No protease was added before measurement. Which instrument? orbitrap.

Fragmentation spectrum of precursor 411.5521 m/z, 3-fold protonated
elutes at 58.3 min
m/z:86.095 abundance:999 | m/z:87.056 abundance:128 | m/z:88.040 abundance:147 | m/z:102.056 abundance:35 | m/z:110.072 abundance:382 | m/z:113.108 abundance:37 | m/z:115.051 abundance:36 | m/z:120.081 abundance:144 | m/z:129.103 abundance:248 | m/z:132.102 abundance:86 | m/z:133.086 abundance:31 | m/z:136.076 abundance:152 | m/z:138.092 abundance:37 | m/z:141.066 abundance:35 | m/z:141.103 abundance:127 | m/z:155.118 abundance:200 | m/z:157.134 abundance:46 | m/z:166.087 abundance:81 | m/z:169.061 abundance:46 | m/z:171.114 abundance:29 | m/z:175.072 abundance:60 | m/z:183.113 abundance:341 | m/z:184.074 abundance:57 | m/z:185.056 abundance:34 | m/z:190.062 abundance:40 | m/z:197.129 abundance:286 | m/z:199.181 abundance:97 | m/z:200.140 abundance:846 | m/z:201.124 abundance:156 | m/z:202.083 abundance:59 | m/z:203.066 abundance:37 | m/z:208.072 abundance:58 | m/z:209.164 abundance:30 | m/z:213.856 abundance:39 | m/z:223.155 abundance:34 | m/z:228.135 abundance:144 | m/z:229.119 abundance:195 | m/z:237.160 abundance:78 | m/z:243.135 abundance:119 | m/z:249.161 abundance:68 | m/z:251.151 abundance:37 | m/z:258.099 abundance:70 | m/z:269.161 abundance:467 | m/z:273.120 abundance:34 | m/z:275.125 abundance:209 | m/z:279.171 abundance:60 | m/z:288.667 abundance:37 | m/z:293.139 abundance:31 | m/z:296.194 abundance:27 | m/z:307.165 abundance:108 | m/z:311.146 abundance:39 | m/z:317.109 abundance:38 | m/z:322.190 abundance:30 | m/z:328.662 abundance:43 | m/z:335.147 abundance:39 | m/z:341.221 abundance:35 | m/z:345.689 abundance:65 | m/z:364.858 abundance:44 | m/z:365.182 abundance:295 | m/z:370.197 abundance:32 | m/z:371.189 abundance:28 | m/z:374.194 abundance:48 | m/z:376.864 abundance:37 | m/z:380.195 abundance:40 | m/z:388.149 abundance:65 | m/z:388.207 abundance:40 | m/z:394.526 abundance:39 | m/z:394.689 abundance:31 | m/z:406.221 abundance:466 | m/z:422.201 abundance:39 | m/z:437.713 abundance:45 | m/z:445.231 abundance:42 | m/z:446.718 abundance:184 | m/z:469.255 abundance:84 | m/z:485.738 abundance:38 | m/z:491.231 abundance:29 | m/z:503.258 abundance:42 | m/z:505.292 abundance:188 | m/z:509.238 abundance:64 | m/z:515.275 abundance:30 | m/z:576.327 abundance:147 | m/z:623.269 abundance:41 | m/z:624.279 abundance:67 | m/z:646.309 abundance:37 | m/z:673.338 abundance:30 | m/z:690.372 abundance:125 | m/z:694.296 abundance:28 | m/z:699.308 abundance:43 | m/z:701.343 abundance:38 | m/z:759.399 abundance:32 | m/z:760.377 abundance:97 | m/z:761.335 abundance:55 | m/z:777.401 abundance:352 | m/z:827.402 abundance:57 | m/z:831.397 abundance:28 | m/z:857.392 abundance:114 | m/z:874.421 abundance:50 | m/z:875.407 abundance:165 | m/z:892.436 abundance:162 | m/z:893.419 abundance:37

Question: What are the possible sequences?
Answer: {"NLLDSNAVHHI": "almost certain"}

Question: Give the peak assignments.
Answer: 86.095 imm(L/I) | 87.056 a1 | 88.040 imm(D) | 110.072 imm(H) | 132.102 y1 | 171.114 int AV | 175.072 int DS-CO | 184.074 int SN-H2O | 185.056 int DS-H2O | 200.140 a2 | 201.124 int LD-CO | 202.083 int SN | 203.066 int DS | 228.135 b2 | 229.119 int LD | 251.151 y2-H2O | 269.161 y2 | 273.120 int SNA | 275.125 int HH | 288.667 y5 2+ | 317.109 int DSN | 341.221 b3 | 345.689 y6 2+ | 374.194 int VHH | 380.195 y7-H2O 2+ | 388.149 int DSNA | 388.207 y3-H2O | 406.221 y3 | 437.713 y8-H2O 2+ | 445.231 int AVHH | 446.718 y8 2+ | 503.258 y9 2+ | 505.292 y4 | 576.327 y5 | 673.338 y6-NH3 | 690.372 y6 | 759.399 y7-H2O | 760.377 y7-NH3 | 777.401 y7 | 874.421 y8-H2O | 875.407 y8-NH3 | 892.436 y8